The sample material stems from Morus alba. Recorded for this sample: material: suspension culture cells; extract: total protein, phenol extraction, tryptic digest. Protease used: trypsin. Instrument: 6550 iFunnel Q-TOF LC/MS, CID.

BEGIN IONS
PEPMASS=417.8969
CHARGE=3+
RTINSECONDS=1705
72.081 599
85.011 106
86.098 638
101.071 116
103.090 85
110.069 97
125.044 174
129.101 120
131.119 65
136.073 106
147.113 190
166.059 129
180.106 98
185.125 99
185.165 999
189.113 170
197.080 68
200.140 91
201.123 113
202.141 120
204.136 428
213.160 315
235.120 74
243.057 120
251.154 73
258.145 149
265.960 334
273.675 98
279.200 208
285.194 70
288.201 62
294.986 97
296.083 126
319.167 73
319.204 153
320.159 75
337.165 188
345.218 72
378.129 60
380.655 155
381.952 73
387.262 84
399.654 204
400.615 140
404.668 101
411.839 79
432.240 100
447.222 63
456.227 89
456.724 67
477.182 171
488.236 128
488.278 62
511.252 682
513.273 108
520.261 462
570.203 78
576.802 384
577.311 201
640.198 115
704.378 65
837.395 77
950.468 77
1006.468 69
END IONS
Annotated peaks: immonium V = 72.081, immonium L/I = 86.098, immonium Q = 101.071, immonium H = 110.069, y1-18 = 129.101, y1 = 147.113, a2 = 185.165, y2 = 204.136, b2 = 213.160, y3 = 319.167, y4 = 432.240, y8-18(2+) = 447.222, y8(2+) = 456.227, y9-18(2+) = 511.252, y9(2+) = 520.261, y10(2+) = 576.802
Putative peptide: VIQDNHIIN[+0.9840]GK, 98%
Mods: deamidation on N9; Intensity explained: 50%; Bonds covered: 7 of 10; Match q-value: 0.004; Source protein: Nuclear polyadenylated RNA-binding protein 4 (L484_020568, W9SBD2); Precursor neutral mass: 1250.669 Da